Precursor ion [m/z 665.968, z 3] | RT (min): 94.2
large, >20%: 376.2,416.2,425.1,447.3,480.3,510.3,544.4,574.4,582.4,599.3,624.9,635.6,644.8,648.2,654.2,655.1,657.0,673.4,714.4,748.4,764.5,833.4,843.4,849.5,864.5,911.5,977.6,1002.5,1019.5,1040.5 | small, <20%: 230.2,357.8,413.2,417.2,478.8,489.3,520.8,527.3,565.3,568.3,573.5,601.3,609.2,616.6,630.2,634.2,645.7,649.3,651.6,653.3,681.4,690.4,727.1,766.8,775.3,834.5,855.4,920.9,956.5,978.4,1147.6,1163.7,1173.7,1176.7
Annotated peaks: 416.2: y3, 673.4: y5, 833.4: y6, 1019.5: y7, 510.3: y7(2+), 1147.6: y8, 574.4: y8(2+), 624.9: y9(2+), 601.3: b4, 748.4: b5, 849.5: b6, 977.6: b7, 489.3: b7(2+), 1163.7: b8, 582.4: b8(2+), 864.5: b12(2+), 920.9: b13(2+), 480.3: b7-H2O(2+), 653.3: b9-H2O(2+), 855.4: b12-H2O(2+), 527.3: b3-NH3 or y4-NH3, 544.4: y4 or b3, 573.5: b8-H2O(2+) or a4, 727.1: y11(2+) or b10(2+), 417.2: y3 iso1, 834.5: y6 iso1
Sequence: (+229.16)-AQDGFTQWC(+57.02)EQM(+15.99)LH
Confidence: secure, 99%
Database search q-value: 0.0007; Taxon: Homo sapiens; Observed mass: 1994.882 Da

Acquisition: The sample was prepared from Homo sapiens. Recorded for this sample: run type: fraction series; strain: Jurkat; material: cells; health: T-cell acute lymphoblastic leukemia cell line; time: 4 hours; tmt channels: vehicle (DMSO) x3, ALV1 1 µM, ALV2 1 µM; fraction: 14. Digestion protease: trypsin. Data were collected with CID fragmentation on Orbitrap Fusion Lumos. The fragment scans are low resolution (about ±0.5 m/z).